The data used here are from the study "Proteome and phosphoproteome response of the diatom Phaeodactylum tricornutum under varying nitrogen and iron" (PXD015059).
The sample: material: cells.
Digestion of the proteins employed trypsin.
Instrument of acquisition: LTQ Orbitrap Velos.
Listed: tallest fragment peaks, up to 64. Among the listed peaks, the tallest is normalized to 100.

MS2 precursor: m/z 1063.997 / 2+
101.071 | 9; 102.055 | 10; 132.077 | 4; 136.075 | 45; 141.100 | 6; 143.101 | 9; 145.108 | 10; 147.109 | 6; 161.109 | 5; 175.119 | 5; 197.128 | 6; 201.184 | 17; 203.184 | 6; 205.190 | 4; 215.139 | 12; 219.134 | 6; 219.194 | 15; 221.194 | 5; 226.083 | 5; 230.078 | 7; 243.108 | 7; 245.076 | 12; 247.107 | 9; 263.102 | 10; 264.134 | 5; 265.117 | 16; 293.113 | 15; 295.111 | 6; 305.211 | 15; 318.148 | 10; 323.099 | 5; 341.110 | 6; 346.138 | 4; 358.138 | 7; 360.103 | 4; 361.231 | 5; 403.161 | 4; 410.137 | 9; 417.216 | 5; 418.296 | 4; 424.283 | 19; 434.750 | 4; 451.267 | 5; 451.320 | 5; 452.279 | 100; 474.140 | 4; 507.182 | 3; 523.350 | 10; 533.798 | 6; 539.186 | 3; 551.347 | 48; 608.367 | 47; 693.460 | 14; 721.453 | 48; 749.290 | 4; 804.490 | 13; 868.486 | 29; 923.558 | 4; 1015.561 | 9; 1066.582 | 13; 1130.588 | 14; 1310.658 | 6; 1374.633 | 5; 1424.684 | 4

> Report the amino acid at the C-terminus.
S (serine).

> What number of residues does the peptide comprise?
Residues: 15.

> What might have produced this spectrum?
(+304.21)-FVGLM(+15.99)FDEDNQYELS
Confidence: 99%
Could also be: nothing close

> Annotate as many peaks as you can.
immonium Q (101.07); immonium E (102.06); immonium Y (136.08); y2 (219.13); DN internal (230.08); NQ internal (243.11); DE internal (245.08); FD internal (263.10); YE-CO internal (265.12); YE internal (293.11); M(+15.99)F internal (295.11); intact tag (305.21); GLM(+15.99) internal (318.15); DED internal (360.10); M(+15.99)FD internal (410.14); VGLM(+15.99) internal (417.22); a1 (424.28); b1 (452.28); a2 (523.35); b2 (551.35); b3 (608.37); a4 (693.46); b4 (721.45); b5-CH4SO (804.49); b5 (868.49); b6 (1015.56); b7-CH4SO (1066.58); b7 (1130.59); b9-CH4SO (1310.66); b9 (1374.63)

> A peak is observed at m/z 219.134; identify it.
The peak at m/z 219.134 is y2: the last 2 residues (LS), charge 1+.

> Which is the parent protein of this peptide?
Flavodoxin-like domain-containing protein (PTTT1_LOCUS35102, A0A8J9X989), residues 176 to 190.

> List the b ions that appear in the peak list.
b1, b2, b3, b4, b5, b6, b7 and b9.

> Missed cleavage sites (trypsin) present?
No.